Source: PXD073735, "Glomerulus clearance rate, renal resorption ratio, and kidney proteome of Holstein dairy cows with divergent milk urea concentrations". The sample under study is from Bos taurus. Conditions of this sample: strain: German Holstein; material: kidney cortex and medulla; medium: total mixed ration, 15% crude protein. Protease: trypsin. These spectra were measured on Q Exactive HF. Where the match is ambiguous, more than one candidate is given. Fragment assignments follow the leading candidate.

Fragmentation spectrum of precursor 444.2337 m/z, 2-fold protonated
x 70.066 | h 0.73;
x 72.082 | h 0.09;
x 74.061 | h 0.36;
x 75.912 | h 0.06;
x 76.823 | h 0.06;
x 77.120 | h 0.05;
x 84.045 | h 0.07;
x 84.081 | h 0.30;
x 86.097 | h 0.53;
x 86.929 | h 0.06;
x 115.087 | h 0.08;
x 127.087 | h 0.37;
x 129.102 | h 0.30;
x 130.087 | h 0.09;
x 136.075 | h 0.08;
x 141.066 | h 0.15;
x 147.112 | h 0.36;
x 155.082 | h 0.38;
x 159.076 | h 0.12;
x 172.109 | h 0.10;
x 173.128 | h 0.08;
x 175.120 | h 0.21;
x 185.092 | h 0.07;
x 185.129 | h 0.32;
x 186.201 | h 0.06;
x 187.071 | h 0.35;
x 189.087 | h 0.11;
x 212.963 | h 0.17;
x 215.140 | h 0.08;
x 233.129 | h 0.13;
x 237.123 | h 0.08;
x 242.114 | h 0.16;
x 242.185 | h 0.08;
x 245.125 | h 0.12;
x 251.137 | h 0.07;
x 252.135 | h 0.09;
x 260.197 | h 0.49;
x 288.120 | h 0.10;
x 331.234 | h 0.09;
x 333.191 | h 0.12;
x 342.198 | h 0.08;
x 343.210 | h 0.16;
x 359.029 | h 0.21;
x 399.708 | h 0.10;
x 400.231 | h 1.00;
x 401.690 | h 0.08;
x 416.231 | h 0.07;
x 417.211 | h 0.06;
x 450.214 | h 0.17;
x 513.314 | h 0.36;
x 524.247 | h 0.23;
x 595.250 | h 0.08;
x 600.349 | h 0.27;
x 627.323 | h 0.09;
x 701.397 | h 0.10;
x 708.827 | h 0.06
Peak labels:
| m/z | ion |
|---|---|
| 70.066 | imm(P) |
| 74.061 | imm(T) |
| 86.097 | imm(L/I) |
| 159.076 | a2 |
| 175.120 | y1 |
| 187.071 | b2 |
| 288.120 | b3 |
| 342.198 | y7-H2O(2+) |
| 343.210 | y3 |
| 399.708 | y8-H2O(2+) |
| 400.231 | y4 |
| 513.314 | y5 |
| 600.349 | y6 |
| 701.397 | y7 |
Candidate: ADTSLGPAR
Est. probability: 99%
Other contenders: nothing close
Theoretical neutral mass: 886.4508 Da
From protein: Peptide-methionine (R)-S-oxide reductase (MSRB2, F1MGJ1)
Residues: 259-267
Observed mass: 886.453 Da